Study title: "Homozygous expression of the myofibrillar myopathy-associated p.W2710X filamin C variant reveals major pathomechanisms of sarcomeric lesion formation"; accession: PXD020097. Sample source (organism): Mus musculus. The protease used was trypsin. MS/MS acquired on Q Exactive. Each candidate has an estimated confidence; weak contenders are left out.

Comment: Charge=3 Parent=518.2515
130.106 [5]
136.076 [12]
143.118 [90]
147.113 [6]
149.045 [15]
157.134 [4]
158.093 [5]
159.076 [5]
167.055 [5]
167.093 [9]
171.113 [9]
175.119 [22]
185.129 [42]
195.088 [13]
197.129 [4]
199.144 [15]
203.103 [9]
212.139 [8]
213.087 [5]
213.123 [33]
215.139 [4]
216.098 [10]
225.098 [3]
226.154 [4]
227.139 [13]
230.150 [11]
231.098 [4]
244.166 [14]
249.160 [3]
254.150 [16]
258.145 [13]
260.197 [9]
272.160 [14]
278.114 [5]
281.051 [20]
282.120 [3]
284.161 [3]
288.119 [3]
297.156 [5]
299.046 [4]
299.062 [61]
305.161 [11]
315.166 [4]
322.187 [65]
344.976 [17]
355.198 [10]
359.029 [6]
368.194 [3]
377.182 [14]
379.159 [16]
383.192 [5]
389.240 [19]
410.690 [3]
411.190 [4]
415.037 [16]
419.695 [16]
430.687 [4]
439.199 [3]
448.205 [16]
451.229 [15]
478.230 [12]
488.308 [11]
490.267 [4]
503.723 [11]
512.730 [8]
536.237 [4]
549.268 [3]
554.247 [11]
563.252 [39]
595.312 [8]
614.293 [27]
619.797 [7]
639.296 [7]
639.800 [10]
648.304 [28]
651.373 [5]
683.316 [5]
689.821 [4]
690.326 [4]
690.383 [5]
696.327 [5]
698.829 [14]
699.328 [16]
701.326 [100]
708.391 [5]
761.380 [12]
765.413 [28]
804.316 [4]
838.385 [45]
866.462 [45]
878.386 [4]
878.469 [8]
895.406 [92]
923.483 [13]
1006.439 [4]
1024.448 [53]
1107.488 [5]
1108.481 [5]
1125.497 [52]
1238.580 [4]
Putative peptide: (cam)-VTGLTEGHSYEFR
Reliability: 85%
PTMs: carbamidomethylation on the N-terminus | Theoretical neutral mass: 1551.7318 Da | Matched intensity: 62% | Backbone bonds with an ion: 12 of 12 | Measured neutral mass: 1551.733 Da | Order not shown by the fragments: none
Annotation:
| m/z | ion |
|---|---|
| 175.119 | y1 |
| 322.187 | y2 |
| 451.229 | y3 |
| 614.293 | y4 |
| 701.326 | y5 |
| 838.385 | y6 |
| 419.695 | y6²⁺ |
| 895.406 | y7 |
| 448.205 | y7²⁺ |
| 1024.448 | y8 |
| 512.730 | y8²⁺ |
| 1125.497 | y9 |
| 563.252 | y9²⁺ |
| 1238.580 | y10 |
| 619.797 | y10²⁺ |
| 648.304 | y11²⁺ |
| 698.829 | y12²⁺ |
| 258.145 | b2 |
| 315.166 | b3 |
| 689.821 | b12²⁺ |
| 158.093 | y1-NH3 |
| 305.161 | y2-NH3 |
| 683.316 | y5-H2O |
| 410.690 | y6-H2O²⁺ |
| 878.386 | y7-NH3 |
| 439.199 | y7-H2O²⁺ |
| 1006.439 | y8-H2O |
| 503.723 | y8-H2O²⁺ |
| 1107.488 | y9-H2O |
| 554.247 | y9-H2O²⁺ |
| 639.296 | y11-H2O²⁺ |
| 297.156 | b3-H2O |
| 230.150 | a2 |
| 143.118 | internal-GL-CO |
| 159.076 | internal-TG |
| 167.093 | internal-GH-CO |
| 171.113 | internal-GL |
| 195.088 | internal-GH |
| 197.129 | internal-LT-H2O |
| 203.103 | internal-TE-CO |
| 213.087 | internal-TE-H2O |
| 215.139 | internal-LT |
| 225.098 | internal-HS |
| 231.098 | internal-TE |
| 254.150 | internal-TGL-H2O |
| 272.160 | internal-TGL |
| 282.120 | internal-GHS |
| 288.119 | internal-TEG |
| 136.076 | Y immonium |
| 639.800 | y11-H2O²⁺ 13C |
| 690.326 | b12²⁺ 13C |
| 699.328 | y12²⁺ 13C |